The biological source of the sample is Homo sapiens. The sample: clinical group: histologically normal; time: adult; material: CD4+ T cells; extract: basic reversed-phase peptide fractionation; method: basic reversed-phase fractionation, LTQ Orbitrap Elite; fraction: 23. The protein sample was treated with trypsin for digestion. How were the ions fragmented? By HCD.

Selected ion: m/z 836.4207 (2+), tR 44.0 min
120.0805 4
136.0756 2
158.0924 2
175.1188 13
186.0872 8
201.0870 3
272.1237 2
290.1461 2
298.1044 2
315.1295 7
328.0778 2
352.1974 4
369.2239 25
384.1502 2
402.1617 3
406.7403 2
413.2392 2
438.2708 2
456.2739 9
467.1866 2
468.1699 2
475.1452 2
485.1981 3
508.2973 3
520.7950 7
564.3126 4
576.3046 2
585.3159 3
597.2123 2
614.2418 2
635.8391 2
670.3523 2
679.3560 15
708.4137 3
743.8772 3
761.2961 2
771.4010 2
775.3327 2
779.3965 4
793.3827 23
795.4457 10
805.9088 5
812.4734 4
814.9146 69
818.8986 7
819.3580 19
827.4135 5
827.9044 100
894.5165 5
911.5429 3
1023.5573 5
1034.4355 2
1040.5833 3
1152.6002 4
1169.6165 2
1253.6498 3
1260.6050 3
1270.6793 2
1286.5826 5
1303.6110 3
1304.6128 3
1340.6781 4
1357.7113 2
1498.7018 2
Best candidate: [Carbamyl]-AAESTEEVSSLRPPR (very high, 99%)
Modified residues: carbamylation on the N-terminus
Calculated monoisotopic mass: 1670.8224 Da
Precursor mass error: +2.7 ppm
Matched intensity: 64%
Residues whose order the peaks leave open: L11-R12
Interpreted peaks: 827.9044 is precursor-NH3^2, 369.2239 is y3, 679.3560 is y12^2, 175.1188 is y1, 795.4457 is y7-NH3, 456.2739 is y8^2, 186.0872 is b2, 315.1295 is b3, 520.7950 is y9^2, 827.4135 is precursor-H2O^2, 894.5165 is y8-NH3, 1023.5573 is y9-NH3, 1286.5826 is b12-NH3, 1340.6781 is y12-NH3, 812.4734 is y7, 1152.6002 is y10-NH3, 779.3965 is y14^2, 352.1974 is y3-NH3, 485.1981 is b5-H2O, 708.4137 is y6-NH3, 1304.6128 is b12+i, 1303.6110 is b12, 402.1617 is b4, 911.5429 is y8, 508.2973 is y4-NH3, 1253.6498 is y11-NH3, 1040.5833 is y9, 585.3159 is y10^2, 201.0870 is int(AE), 743.8772 is y13^2, 1357.7113 is y12, 406.7403 is y7^2, 384.1502 is b4-H2O, 614.2418 is b6-H2O, 635.8391 is y11^2, 158.0924 is a2, 1270.6793 is y11, 1169.6165 is y10, 670.3523 is y12-H2O^2, 1034.4355 is b10, 761.2961 is b7